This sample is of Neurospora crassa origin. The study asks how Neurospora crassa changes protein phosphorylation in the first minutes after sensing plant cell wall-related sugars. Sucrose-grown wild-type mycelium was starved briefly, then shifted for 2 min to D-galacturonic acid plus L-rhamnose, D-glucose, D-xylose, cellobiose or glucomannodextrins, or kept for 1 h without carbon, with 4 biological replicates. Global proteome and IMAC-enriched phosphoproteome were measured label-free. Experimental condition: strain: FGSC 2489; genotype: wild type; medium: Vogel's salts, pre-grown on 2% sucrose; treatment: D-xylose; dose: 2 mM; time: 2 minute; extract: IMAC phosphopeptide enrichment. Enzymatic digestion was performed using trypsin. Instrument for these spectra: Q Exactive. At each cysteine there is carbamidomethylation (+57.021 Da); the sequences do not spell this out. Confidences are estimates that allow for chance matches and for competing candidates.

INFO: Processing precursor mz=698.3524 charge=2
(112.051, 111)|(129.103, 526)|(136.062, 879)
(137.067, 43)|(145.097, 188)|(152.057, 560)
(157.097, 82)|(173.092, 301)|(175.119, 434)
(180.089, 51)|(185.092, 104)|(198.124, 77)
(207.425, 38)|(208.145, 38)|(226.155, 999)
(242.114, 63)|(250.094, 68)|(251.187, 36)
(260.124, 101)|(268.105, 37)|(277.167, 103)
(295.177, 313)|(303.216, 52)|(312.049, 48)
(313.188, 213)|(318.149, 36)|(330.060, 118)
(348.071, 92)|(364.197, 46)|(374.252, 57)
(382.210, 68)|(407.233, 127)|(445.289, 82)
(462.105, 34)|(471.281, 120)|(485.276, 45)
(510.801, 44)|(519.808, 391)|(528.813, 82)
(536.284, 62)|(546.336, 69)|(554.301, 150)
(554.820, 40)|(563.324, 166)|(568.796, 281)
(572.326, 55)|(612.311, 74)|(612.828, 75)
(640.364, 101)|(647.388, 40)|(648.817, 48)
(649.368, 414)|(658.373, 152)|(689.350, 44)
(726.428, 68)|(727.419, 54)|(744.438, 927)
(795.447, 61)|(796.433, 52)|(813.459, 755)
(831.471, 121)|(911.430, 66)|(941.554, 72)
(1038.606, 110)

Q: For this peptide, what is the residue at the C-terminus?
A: R = arginine.

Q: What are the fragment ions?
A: [(175.12, "y1 +R"), (303.22, "y2 +K"), (374.25, "y3 +A"), (445.29, "y4 +A"), (546.34, "y5 +T"), (647.39, "y6 +T"), (744.44, "y7 +P"), (911.43, "y8 +S(+79.97)"), (568.80, "y10++ +PK"), (612.31, "y11++ +S"), (173.09, "b2 +TA"), (260.12, "b3 +S"), (485.28, "b5 +PK"), (726.43, "y7-H2O"), (727.42, "y7-NH3"), (813.46, "y8-H3PO4"), (407.23, "y8-H3PO4++"), (941.55, "y9-H3PO4"), (471.28, "y9-H3PO4++"), (1038.61, "y10-H3PO4"), (519.81, "y10-H3PO4++"), (563.32, "y11-H3PO4++"), (242.11, "b3-H2O"), (554.30, "b6-H3PO4"), (145.10, "a2"), (649.37, "parent-H3PO4++"), (689.35, "parent-H2O++"), (157.10, "int(SP-CO)"), (185.09, "int(SP)"), (226.16, "int(PK)"), (295.18, "int(SPK-H2O)"), (313.19, "int(SPK)")]

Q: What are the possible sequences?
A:
  TASPKS(+79.97)PTTAAKR: near certain, 99%

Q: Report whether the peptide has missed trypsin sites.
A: Yes; the enzyme missed 2, after K5 and K12.